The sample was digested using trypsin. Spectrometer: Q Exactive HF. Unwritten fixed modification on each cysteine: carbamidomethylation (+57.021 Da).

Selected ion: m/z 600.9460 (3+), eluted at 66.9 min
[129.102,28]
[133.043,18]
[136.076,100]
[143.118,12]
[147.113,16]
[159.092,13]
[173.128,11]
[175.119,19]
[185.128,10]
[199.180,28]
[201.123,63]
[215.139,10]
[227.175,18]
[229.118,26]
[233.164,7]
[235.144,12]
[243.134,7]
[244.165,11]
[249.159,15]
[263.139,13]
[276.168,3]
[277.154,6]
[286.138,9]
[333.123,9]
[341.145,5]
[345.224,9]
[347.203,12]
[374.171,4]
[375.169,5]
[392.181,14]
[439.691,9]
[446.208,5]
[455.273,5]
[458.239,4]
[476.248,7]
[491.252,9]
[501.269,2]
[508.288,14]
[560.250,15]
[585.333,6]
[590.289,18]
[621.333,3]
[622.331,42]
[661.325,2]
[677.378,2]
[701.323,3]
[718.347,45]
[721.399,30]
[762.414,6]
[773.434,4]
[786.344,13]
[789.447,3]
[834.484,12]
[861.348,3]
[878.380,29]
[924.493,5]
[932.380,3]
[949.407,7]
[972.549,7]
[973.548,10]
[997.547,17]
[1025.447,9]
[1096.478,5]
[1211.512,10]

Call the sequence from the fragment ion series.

Given a precursor m/z of 600.9460 and a charge of 3+, the neutral mass equals 1799.816 Da.

The y series is read from the C-terminus and starts from water plus a proton (19.018):
y1 175.119: +156.101 = R
y2 276.168: +101.049 = T
y3 347.203: +71.035 = A
y4 476.248: +129.045 = E
y5 590.289: +114.041 = N
y6 661.325: +71.036 = A
y7 718.347: +57.022 = G
y8 878.380: +160.033 = C(+57.02)
y9 1025.447: +147.067 = F
y10 1096.478: +71.031 = A
y11 1211.512: +115.034 = D
From the last y ion up to MH+: 589.31 = an unassigned stretch

b series, N-terminal residue first, counted from a proton (1.007):
b2 229.118: +228.111 = a gap (could be D + L/I, or E + V, or M + P, in either order)
b3 392.181: +163.063 = Y
b4 491.252: +99.071 = V

Joining the ladders at b 491.252 and y 1211.512: 99.07 = V

Reading, N- to C-terminus: <gap 228.111>YVVDAFCGANEATR (unresolved stretches are given as masses).

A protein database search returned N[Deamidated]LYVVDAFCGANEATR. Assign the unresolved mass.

The gap of 228.111 is N[Deamidated]L, calculated 228.111.
Peptide mass: 1799.815 Da (calculated).

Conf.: 0.98
Interpreted peaks: 175.119 (y1 +R), 276.168 (y2 +T), 347.203 (y3 +A), 476.248 (y4 +E), 590.289 (y5 +N), 661.325 (y6 +A), 718.347 (y7 +G), 878.380 (y8 +C), 439.691 (y8++), 1025.447 (y9 +F), 1096.478 (y10 +A), 1211.512 (y11 +D), 229.118 (b2 +N[Deamidated]L), 392.181 (b3 +Y), 491.252 (b4 +V), 458.239 (y4-H2O), 701.323 (y7-NH3), 861.348 (y8-NH3), 374.171 (b3-H2O), 201.123 (a2), 235.144 (internal YV-CO), 249.159 (internal LY-CO), 263.139 (internal YV), 277.154 (internal LY), 286.138 (internal VDA), 133.043 (imm. C(cam)), 136.076 (imm. Y)